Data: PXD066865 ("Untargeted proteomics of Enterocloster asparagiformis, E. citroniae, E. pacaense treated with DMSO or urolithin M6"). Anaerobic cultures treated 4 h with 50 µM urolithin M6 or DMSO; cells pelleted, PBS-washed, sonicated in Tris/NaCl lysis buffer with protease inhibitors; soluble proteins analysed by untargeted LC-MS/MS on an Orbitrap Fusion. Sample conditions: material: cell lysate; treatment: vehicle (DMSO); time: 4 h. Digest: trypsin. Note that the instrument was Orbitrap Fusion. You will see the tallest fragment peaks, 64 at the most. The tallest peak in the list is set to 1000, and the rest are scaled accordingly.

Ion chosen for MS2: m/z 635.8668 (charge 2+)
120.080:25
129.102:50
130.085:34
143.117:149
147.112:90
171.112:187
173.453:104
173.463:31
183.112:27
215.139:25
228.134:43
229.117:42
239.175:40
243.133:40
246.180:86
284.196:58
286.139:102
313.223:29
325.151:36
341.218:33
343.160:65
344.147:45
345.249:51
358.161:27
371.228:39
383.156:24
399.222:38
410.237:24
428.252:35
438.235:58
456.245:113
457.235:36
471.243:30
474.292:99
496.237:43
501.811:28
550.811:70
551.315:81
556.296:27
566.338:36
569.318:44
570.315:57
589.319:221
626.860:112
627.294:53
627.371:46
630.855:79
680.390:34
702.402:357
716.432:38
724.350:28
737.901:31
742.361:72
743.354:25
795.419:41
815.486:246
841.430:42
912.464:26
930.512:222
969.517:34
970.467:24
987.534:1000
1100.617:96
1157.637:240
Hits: {"LGIGDLLDEVVK": "99%"}
Calculated mass: 1269.7180 Da | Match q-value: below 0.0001 | Neutral mass: 1269.719 Da | Stretches of unproven order: none
Matched peaks: 987.53 y9 | 702.40 y6 | 815.49 y7 | 1157.64 y11 | 930.51 y8 | 589.32 y5 | 171.11 b2 | 143.12 a2 | 456.25 b5 | 626.86 prec-H2O²⁺ | 286.14 internal IGD | 474.29 y4 | 1100.62 y10 | 147.11 y1 | 246.18 y2 | 551.32 b6-H2O | 550.81 y10²⁺ | 343.16 internal GIGD | 438.24 b5-H2O | 284.20 b3 | 570.32 y11-H2O²⁺ | 345.25 y3 | 129.10 y1-H2O | 344.15 internal DEV | 228.13 internal GIG | 229.12 internal DL | 399.22 internal IGDL | 428.25 a5 | 969.52 y9-H2O | 130.09 y1-NH3 | 341.22 b4 | 471.24 internal LLDE | 313.22 a4 | 358.16 internal LDE